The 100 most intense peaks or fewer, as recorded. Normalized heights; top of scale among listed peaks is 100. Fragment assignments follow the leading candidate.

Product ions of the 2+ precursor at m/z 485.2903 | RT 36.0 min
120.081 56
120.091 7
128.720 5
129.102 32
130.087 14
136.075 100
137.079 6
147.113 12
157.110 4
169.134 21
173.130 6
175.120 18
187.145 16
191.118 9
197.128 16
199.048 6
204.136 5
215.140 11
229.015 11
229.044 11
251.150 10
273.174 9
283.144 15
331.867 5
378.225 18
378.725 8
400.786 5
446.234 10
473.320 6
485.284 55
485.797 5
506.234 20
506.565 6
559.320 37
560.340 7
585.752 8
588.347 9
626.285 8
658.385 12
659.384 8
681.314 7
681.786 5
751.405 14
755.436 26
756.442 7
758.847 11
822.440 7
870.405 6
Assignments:
* 559.320 = y6
* 129.102 = y1-H2O
* 755.436 = y8
* 378.225 = y8^2
* 197.128 = b2-H2O
* 187.145 = a2
* 130.087 = y1-NH3
* 658.385 = y7
* 147.113 = y1
* 215.140 = b2
* 446.234 = y5
* 378.725 = y8^2 isotope
* 659.384 = y7 isotope
* 756.442 = y8 isotope
* 204.136 = y2
Putative peptide: ITPVIGQGGK
ID confidence: confident, 99%
Mods: none
Elemental formula: C43H76N12O13
Theoretical neutral mass: 968.5655 Da
Bonds covered: 6 of 9
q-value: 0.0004
Protein's organism: Homo sapiens
Observed mass: 968.566 Da
Residues the ladder does not order: I1-T2, G6-G8

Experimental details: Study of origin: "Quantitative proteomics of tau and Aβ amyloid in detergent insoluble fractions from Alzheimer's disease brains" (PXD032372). In terms of species, the sample is from Homo sapiens. The sample: material: frontal cortex; clinical group: Alzheimer's disease. Digestion: trypsin. The instrument in this experiment was Orbitrap Eclipse; ions were fragmented by HCD.